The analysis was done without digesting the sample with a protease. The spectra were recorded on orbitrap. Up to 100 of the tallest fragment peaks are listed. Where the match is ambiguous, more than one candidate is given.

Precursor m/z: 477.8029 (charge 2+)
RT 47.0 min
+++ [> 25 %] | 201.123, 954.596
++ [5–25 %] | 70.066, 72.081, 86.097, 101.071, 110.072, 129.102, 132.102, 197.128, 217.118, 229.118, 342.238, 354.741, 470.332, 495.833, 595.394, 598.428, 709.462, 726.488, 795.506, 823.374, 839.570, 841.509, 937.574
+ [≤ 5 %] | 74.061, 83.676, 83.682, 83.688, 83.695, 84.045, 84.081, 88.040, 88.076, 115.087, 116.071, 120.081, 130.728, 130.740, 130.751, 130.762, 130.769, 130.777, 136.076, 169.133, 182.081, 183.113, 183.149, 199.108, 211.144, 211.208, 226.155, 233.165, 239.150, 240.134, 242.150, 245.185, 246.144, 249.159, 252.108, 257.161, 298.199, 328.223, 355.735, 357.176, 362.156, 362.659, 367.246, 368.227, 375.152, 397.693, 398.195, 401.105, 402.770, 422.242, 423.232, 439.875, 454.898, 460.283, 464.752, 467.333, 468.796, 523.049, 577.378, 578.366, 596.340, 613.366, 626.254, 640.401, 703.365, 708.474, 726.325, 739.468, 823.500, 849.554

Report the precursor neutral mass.
Evaluating 2 × (m/z − 1.00728) gives 953.591 Da.

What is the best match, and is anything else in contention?
DLQKKPLL
Estimated probability: 0.99

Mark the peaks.
m/z 132.102: y1+
m/z 245.185: y2+
m/z 342.238: y3+
m/z 470.332: y4+
m/z 598.428: y5+
m/z 726.488: y6+
m/z 839.570: y7+
m/z 229.118: b2+
m/z 357.176: b3+
m/z 613.366: b5+
m/z 823.500: b7+
m/z 709.462: y6-NH3+
m/z 596.340: b5-NH3+
m/z 88.040: a1+
m/z 201.123: a2+
m/z 795.506: a7+
m/z 468.796: precursor-H2O++
m/z 954.596: precursor+
m/z 467.333: internal-KKPL
m/z 70.066: immonium P
m/z 84.045: immonium Q-NH3
m/z 84.081: immonium K-NH3
m/z 86.097: immonium L/I
m/z 101.071: immonium Q

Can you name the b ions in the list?
b2, b3, b5 and b7.

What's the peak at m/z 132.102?
The signal at m/z 132.102 is annotated y1+: the last residue (L), charge 1+.

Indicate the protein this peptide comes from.
Prolyl endopeptidase-like (PREPL, Q4J6C6), residues 468 to 475.